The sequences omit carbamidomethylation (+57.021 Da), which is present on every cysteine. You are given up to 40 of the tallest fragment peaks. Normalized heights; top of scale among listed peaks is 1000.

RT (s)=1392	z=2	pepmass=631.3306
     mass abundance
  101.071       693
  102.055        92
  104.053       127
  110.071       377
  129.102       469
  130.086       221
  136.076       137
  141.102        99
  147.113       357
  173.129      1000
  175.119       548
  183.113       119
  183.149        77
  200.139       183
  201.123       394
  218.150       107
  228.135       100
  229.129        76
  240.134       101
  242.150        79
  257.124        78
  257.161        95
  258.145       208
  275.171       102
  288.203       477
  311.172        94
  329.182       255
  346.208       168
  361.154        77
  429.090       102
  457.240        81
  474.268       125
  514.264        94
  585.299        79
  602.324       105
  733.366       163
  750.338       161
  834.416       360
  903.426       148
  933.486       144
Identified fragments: 147.113 = y1+ | 275.171 = y2+ | 346.208 = y3+ | 474.268 = y4+ | 602.324 = y5+ | 733.366 = y6+ | 834.416 = y7+ | 933.486 = y8+ | 201.123 = b2+ | 329.182 = b3+ | 129.102 = y1-H2O+ | 130.086 = y1-NH3+ | 257.161 = y2-H2O+ | 258.145 = y2-NH3+ | 457.240 = y4-NH3+ | 585.299 = y5-NH3+ | 183.113 = b2-H2O+ | 311.172 = b3-H2O+ | 173.129 = a2+ | 200.139 = int QV-CO | 228.135 = int QV | 229.129 = int QQ-CO | 242.150 = int LQ | 257.124 = int QQ | 361.154 = int TMQ | 101.071 = Q immonium | 104.053 = M immonium
Peptide matches:
#1 SLQVTMQQAQK (very high, 99%)
Modifications: none
Error: -2.4 ppm
Backbone bonds with an ion: 9 of 10
Protein match: PC4 and SFRS1-interacting protein (PSIP1, O75475)
Residues: 382-392
Organism: Homo sapiens
Measured neutral mass: 1260.647 Da

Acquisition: The biological material was derived from Homo sapiens. Experimental condition: clinical group: histologically normal; time: adult; material: CD4+ T cells; extract: basic reversed-phase peptide fractionation; method: basic reversed-phase fractionation, LTQ Orbitrap Velos; fraction: 02. Acquired with HCD fragmentation.